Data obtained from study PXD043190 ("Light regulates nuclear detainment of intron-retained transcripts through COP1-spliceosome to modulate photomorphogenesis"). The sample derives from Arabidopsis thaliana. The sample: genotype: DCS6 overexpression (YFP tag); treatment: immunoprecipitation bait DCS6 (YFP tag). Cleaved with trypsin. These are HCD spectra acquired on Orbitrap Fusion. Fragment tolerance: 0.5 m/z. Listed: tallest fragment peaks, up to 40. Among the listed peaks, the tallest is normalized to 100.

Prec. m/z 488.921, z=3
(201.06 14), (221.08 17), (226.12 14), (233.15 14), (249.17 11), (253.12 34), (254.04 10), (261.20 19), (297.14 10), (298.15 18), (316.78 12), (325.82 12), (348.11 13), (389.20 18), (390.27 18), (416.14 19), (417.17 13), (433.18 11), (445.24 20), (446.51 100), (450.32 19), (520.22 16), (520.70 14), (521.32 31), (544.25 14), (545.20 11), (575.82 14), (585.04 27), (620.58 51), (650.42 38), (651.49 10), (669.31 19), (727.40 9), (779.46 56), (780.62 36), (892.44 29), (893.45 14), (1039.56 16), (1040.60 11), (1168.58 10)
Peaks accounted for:
226.12  b(3)
261.20  y(4) 2+
297.14  b(4)
325.82  y(5) 2+
433.18  y(3)-NH3
446.51  y(11) 3+ or y(7) 2+
450.32  y(3)
520.22  y(8) 2+
521.32  y(4)
575.82  y(9)-H2O 2+
585.04  y(9) 2+
620.58  y(10) 2+
650.42  y(5)
651.49  y(5) isotope
669.31  y(11) 2+
779.46  y(6)
780.62  y(6) isotope
892.44  y(7)
893.45  y(7) isotope
1039.56  y(8)
1040.60  y(8) isotope
1168.58  y(9)
Top candidate: AGPAEFIEEAFKR (0.99)
Mods: none
Molecular formula: C67H101N17O20
Theoretical neutral mass: 1463.7409 Da
Bond coverage: 9 of 12
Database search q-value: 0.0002
Cleavage: one end was not made by the enzyme